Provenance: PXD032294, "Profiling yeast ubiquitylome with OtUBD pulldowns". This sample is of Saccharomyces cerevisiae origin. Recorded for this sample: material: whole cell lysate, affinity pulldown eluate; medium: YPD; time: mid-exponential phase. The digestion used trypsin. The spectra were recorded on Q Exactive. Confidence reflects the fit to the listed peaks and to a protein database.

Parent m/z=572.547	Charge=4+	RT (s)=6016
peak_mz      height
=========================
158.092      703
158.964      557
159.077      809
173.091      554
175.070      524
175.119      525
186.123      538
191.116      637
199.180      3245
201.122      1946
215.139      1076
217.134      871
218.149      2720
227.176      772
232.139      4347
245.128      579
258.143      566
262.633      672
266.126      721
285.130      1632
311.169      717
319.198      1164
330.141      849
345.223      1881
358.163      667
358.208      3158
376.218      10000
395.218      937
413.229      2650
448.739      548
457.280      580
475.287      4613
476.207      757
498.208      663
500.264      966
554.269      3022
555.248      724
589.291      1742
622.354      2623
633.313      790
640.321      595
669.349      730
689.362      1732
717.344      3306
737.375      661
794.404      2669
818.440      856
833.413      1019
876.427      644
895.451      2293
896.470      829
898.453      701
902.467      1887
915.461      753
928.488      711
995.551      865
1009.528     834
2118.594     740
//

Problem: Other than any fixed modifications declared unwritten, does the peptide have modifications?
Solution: Yes. Modification list: oxidation on M11.

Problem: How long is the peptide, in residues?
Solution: A total of 21 residues.

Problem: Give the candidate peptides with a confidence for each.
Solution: KFHQAGINVHM[+15.9949]LTGDFVGTAK
Conf.: near certain, 99%

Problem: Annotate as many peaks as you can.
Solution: {"159.077": "internal TG", "173.091": "internal TA", "201.122": "y2-NH3", "215.139": "internal LT", "218.149": "y2", "258.143": "internal VGT", "262.633": "b4-NH3++", "266.126": "internal HQ", "319.198": "y3", "358.208": "y4-H2O", "376.218": "y4", "395.218": "b3-H2O", "413.229": "b3", "448.739": "b8++", "457.280": "y5-H2O", "475.287": "y5", "498.208": "internal NVHM[+15.9949]", "622.354": "y6", "640.321": "b11++", "669.349": "b6", "737.375": "y7", "794.404": "y8", "833.413": "b15++", "895.451": "y9", "896.470": "b8", "995.551": "b9"}

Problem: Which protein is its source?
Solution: Sodium/potassium exporting P-type ATPase 1 (ENA1, P13587), residues 661 to 681; number of other genes with the same peptide: 2.

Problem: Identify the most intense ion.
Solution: The peak at m/z 376.218 is y4: the last 4 residues (GTAK), charge 1+.

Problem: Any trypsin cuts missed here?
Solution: 1 altogether: after K1.